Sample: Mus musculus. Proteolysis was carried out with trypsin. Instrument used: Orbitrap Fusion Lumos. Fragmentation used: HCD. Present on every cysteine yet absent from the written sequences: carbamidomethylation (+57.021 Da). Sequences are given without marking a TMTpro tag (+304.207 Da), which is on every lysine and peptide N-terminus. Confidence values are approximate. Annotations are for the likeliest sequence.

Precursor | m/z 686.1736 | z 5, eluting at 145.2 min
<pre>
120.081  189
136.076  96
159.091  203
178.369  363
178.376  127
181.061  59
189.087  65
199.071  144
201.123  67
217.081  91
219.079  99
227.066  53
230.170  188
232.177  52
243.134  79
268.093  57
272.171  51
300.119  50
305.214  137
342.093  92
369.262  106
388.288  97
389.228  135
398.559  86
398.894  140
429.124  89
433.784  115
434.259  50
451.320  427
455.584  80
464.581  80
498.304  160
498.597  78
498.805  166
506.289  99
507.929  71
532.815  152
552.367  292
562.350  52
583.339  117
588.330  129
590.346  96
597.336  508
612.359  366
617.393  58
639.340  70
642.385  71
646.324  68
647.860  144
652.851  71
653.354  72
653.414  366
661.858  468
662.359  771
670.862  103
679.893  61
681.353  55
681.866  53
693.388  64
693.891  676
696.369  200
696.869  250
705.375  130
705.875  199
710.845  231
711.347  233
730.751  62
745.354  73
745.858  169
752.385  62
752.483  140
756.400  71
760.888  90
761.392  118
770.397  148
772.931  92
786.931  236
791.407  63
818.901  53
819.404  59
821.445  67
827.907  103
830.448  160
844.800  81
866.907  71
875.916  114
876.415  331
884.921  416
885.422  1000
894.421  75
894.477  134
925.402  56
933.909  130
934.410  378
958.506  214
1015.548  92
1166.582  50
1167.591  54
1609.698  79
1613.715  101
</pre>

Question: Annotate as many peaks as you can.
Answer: y1 (451.320); y2 (552.367); y3 (653.414); y4 (752.483); b1 (434.259); b4 (791.407); b5++ (612.359); b6++ (693.891); b7++ (786.931); b8++ (830.448); b9++ (894.477); b10++ (958.506); b8-H2O++ (821.445); immonium Y (136.076); immonium W (159.091); cleaved tag (305.214)

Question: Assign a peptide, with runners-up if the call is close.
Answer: EELDKYWSQQIEESTTVVTTK 0.99